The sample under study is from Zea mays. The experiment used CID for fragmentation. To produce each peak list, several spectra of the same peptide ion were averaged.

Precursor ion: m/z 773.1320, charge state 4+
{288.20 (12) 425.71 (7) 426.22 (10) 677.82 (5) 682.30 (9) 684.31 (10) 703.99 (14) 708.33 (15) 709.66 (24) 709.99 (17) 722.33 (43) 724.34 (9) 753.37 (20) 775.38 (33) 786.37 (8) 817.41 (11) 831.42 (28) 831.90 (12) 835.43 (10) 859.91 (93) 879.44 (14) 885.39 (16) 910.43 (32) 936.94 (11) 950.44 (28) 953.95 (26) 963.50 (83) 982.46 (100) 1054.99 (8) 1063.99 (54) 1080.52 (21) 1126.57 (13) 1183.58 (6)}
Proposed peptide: LKPPSDDPLYGSTGDEGRPLDFTEVDIR
Estimated confidence: strong
Modified residues: none
Molecular formula: C135H209N35O48
Share of listed intensity explained: 66%
Cleavages seen: 10 of 27
Order not shown by the fragments: L1-P4, S5-D7, G14-D21, F22-D26, I27-R28
What each peak is: 288.20 is y2+ | 425.71 is b8++ | 677.82 is b13-NH3++ | 709.66 is y19+++ | 709.99 is y19+++ isotope | 753.37 is b7+ | 859.91 is y15++ | 879.44 is y7+ | 885.39 is y24+++ | 910.43 is y16++ | 953.95 is y17++ | 963.50 is b9+ | 982.46 is y18++ | 1054.99 is y19-H2O++ | 1063.99 is y19++ | 1126.57 is b10+ | 1183.58 is b11+